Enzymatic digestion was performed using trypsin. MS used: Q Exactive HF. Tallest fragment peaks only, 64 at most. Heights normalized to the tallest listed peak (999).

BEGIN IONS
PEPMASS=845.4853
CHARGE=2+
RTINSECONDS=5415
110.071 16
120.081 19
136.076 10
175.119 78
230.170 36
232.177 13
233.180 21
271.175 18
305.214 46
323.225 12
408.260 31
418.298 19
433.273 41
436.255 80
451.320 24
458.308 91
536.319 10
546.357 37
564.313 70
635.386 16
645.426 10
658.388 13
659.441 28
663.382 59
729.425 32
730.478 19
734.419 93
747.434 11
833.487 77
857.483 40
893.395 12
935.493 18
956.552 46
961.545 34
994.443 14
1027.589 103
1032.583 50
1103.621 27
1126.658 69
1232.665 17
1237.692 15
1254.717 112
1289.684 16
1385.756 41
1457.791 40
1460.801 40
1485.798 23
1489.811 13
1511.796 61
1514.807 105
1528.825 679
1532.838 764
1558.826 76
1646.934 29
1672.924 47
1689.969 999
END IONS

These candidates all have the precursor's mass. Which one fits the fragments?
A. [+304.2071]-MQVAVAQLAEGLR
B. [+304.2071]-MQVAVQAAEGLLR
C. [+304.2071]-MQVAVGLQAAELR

[+304.2071]-MQVAVQAAEGLLR, labeled B.

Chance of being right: 0.99
Fragment ions: y(1) at 175.12, y(4) at 458.31, y(6) at 658.39, y(7) at 729.43, y(8) at 857.48, y(9) at 956.55, y(10) at 1027.59, y(11) at 1126.66, y(12) at 1254.72, b(1) at 436.26, b(2) at 564.31, b(3) at 663.38, b(4) at 734.42, b(5) at 833.49, b(6) at 961.55, b(7) at 1032.58, b(8) at 1103.62, b(9) at 1232.67, b(10) at 1289.68, y(2)-NH3 at 271.18, y(12)-NH3 at 1237.69, a(1) at 408.26, a(2) at 536.32, a(3) at 635.39, prec at 1689.97, tag ion at 305.21